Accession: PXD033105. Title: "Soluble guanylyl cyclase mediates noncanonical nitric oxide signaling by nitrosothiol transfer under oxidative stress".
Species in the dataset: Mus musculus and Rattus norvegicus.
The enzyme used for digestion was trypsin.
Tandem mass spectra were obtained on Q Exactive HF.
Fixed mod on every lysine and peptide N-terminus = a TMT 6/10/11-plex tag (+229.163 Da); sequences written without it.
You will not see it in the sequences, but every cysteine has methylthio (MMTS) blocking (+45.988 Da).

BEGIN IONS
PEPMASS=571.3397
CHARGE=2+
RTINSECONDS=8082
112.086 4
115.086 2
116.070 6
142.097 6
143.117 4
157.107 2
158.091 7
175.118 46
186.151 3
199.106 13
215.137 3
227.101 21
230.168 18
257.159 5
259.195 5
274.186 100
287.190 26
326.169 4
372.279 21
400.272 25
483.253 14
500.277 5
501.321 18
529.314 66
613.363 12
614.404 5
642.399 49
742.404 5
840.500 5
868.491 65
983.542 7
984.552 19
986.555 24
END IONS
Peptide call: GIEIPEVR
Certainty: 99%
Molecular formula: C48[13C]4H89N12[15N]O15
Intensity explained: 88%
Backbone bonds with an ion: 6 of 7
Precursor neutral mass: 1140.665 Da
Order taken from the database: P5-E6
Annotation: 175.12 -> y1, 274.19 -> y2, 500.28 -> y4, 613.36 -> y5, 742.40 -> y6, 287.19 -> b1, 400.27 -> b2, 529.31 -> b3, 642.40 -> b4, 868.49 -> b6, 157.11 -> y1-H2O, 158.09 -> y1-NH3, 257.16 -> y2-NH3, 483.25 -> y4-NH3, 259.20 -> a1, 372.28 -> a2, 501.32 -> a3, 614.40 -> a4, 840.50 -> a6, 199.11 -> internal-PE-CO, 227.10 -> internal-PE, 326.17 -> internal-PEV, 112.09 -> Imm-R-NH3, 230.17 -> whole tag